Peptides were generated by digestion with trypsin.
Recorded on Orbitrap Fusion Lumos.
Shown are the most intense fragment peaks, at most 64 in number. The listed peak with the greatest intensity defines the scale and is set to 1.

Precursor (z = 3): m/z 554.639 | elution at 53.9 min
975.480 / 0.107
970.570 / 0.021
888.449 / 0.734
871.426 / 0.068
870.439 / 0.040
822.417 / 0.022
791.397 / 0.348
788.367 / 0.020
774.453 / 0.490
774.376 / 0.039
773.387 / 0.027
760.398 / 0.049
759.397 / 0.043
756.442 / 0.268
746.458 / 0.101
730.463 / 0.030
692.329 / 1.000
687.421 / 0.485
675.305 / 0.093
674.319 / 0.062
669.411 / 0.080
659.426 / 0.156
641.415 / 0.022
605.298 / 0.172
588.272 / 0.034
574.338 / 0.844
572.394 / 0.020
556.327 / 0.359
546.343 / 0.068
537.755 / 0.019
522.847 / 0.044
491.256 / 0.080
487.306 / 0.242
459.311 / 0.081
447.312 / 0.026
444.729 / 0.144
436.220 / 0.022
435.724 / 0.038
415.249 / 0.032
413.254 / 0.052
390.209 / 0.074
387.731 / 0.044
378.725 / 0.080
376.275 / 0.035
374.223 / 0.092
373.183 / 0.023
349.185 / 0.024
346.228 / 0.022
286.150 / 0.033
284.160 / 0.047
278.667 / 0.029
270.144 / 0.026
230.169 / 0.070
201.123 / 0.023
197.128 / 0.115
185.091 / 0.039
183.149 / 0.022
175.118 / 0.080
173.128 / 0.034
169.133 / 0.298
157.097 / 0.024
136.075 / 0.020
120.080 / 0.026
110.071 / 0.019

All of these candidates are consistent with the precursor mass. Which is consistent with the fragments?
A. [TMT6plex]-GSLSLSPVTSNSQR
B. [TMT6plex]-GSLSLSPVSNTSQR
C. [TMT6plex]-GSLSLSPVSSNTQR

Answer: B
b and y ions matched: 13 for A, 15 for B and 13 for C.

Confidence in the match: very strong
Annotated peaks:
- 692.329: y6
- 574.338: b4
- 888.449: y8
- 774.453: b6
- 687.421: b5
- 556.327: b4-H2O
- 791.397: y7
- 169.133: internal PV-CO
- 756.442: b6-H2O
- 487.306: b3
- 605.298: y5
- 659.426: a5
- 444.729: y8²⁺
- 197.128: internal PV
- 975.480: y9
- 746.458: a6
- 675.305: y6-NH3
- 374.223: b2
- 459.311: a3
- 491.256: y4
- 669.411: b5-H2O
- 175.118: y1
- 390.209: y3
- 230.169: intact tag
- 871.426: y8-NH3
- 546.343: a4
- 674.319: y6-H2O
- 284.160: internal SPV
- 870.439: y8-H2O
- 185.091: internal SP
- 774.376: y7-NH3
- 435.724: y8-H2O²⁺
- 173.128: internal SL-CO
- 588.272: y5-NH3
- 286.150: y2-NH3
- 773.387: y7-H2O
- 157.097: internal SP-CO
- 201.123: internal SL
- 373.183: y3-NH3
- 346.228: a2
- 436.220: y8-NH3²⁺
- 970.570: b8